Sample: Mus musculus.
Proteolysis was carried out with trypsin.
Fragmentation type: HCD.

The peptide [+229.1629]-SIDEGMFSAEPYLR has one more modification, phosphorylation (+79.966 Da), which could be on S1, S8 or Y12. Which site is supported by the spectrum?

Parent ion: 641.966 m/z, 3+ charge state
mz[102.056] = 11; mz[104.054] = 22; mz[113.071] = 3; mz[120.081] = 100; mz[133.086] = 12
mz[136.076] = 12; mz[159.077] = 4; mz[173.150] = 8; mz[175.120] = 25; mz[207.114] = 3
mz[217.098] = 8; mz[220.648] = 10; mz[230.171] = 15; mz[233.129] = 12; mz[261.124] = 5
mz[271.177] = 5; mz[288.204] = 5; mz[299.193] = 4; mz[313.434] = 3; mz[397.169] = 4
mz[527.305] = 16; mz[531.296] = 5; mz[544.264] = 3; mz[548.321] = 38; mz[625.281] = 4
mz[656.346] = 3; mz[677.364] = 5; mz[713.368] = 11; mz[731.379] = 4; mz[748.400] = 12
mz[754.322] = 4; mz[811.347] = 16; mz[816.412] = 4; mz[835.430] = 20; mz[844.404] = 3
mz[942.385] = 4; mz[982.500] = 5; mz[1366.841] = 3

A modification at S1 accounts for b5+ at 811.347, y7+ at 835.430 and y8+ at 982.500, whereas one at S8 does not. Localization to S1 is in line with y4+ at 548.321, y6+ at 748.400 and y7+ at 835.430; localization to Y12 is not. Result: site S1, [+229.1629]-S[+79.9663]IDEGMFSAEPYLR.

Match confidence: firm
Identified fragments:
- y1+ +R, 175.120
- y2+ +L, 288.204
- y4+ +PY, 548.321
- y5+ +E, 677.364
- y6+ +A, 748.400
- y7+ +S, 835.430
- y8+ +F, 982.500
- b1+ +[+229.1629]-S[+79.9663], 397.169
- b3+ +ID, 625.281
- b4+ +E, 754.322
- b5+ +G, 811.347
- b6+ +M, 942.385
- y2-NH3+, 271.177
- y4-NH3+, 531.296
- y6-NH3+, 731.379
- b3-H3PO4+, 527.305
- b4-H3PO4+, 656.346
- b5-H3PO4+, 713.368
- b6-H3PO4+, 844.404
- internal SA, 159.077
- internal PY-CO, 233.129
- internal PY, 261.124
- imm. E, 102.056
- imm. M, 104.054
- imm. F, 120.081
- imm. Y, 136.076
- intact tag, 230.171